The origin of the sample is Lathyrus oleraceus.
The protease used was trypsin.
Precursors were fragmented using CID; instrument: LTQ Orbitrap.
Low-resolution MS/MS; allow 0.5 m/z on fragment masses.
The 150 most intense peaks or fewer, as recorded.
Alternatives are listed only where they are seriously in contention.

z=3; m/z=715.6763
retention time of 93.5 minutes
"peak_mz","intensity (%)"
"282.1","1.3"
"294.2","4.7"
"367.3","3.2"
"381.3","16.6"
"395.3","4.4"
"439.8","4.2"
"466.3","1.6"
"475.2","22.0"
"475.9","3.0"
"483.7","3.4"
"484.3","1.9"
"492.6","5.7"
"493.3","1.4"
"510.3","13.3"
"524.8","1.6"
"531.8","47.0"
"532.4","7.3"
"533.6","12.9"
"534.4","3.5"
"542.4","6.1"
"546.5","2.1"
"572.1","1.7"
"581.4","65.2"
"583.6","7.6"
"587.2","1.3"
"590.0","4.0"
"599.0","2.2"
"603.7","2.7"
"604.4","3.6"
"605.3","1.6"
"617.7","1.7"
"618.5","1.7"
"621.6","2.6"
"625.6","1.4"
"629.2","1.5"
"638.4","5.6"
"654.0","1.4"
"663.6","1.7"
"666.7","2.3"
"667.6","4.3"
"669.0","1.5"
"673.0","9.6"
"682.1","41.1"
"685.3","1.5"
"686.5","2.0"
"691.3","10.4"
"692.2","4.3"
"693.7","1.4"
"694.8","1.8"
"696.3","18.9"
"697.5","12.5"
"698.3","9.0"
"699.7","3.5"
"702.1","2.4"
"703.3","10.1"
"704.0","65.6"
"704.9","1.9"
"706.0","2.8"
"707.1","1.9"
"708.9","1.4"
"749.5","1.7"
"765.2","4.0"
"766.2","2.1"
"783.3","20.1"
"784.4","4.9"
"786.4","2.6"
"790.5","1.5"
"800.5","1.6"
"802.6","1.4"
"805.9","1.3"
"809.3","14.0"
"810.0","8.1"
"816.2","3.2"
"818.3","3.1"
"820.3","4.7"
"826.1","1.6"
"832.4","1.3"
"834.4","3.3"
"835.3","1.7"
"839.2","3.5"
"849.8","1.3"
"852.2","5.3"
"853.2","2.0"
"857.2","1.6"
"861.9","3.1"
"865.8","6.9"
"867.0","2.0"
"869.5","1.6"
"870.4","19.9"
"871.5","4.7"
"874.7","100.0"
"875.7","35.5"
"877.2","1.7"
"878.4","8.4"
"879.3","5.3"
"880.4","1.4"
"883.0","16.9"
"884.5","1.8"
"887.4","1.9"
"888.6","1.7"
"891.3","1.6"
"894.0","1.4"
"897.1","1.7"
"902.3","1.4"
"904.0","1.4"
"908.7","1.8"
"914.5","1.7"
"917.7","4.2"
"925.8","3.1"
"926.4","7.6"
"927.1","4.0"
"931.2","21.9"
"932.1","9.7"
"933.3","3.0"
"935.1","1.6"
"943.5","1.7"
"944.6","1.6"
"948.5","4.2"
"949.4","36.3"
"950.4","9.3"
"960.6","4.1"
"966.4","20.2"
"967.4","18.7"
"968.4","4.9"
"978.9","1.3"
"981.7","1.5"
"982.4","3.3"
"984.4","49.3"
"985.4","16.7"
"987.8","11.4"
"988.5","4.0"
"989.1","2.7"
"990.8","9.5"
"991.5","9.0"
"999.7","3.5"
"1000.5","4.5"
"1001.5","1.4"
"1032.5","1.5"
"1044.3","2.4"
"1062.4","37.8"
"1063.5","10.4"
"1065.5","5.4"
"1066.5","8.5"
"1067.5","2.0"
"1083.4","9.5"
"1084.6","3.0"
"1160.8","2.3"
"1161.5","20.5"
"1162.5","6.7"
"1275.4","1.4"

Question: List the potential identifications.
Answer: [Acetyl]-SFTDKQEALVNSSWESFK (0.98)

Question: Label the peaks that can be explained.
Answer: 294.2: y2 | 381.3: y3 | 475.2: b8²⁺ or b4-H2O | 510.3: y4 | 531.8: b9²⁺ | 542.4: y9²⁺ | 581.4: b10²⁺ | 638.4: b11²⁺ | 673.0: b12-H2O²⁺ or y17³⁺ | 682.1: b12²⁺ | 696.3: y5 | 783.3: y6 | 784.4: y6+i | 809.3: b14-H2O²⁺ | 870.4: y7 | 871.5: y7+i | 878.4: b7 | 879.3: b7+i | 883.0: b15²⁺ | 949.4: b8 | 950.4: b8+i | 966.4: y8-H2O | 984.4: y8 | 985.4: y8+i | 990.8: b17-H2O²⁺ | 1062.4: b9 | 1063.5: b9+i | 1065.5: y9-H2O | 1066.5: y9-NH3 | 1067.5: y9-NH3+i | 1083.4: y9 | 1084.6: y9+i | 1161.5: b10 | 1162.5: b10+i

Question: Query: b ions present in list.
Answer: b7, b8, b9, b10, b11, b12 and b15.

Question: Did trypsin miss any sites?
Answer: Missed after K5; count 1.